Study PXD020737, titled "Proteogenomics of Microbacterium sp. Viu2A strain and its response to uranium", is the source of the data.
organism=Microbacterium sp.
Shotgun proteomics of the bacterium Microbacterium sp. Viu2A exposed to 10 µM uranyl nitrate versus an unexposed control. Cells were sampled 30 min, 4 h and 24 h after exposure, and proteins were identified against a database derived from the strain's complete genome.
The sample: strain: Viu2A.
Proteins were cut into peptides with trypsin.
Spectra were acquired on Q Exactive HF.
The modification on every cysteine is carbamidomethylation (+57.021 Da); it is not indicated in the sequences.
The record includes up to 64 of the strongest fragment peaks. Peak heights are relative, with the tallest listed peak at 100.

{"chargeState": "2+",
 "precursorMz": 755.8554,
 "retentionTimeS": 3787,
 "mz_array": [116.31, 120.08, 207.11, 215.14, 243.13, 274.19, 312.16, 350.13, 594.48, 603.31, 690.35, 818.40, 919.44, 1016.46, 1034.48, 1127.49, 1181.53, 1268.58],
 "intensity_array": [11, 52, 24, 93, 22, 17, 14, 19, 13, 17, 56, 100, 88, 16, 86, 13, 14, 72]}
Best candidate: ELSFDTGASAEEVR
Match probability: 99%
Alternative assignments: none
Monoisotopic mass: 1509.6947 Da
Share of listed intensity explained: 89%
Cleavages seen: 8 of 13
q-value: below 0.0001
From protein: DUF3107 domain-containing protein (NMQ05_11670, A0ACD4B336)
Stretches of unproven order: E1-L2, G7-A8, A10-E12, V13-R14
Matched peaks:
120.08 immonium F
215.14 a2
243.13 b2
274.19 y2
312.16 b3-H2O
603.31 y5
690.35 y6
818.40 y8
919.44 y9
1016.46 y10-H2O
1034.48 y10
1181.53 y11
1268.58 y12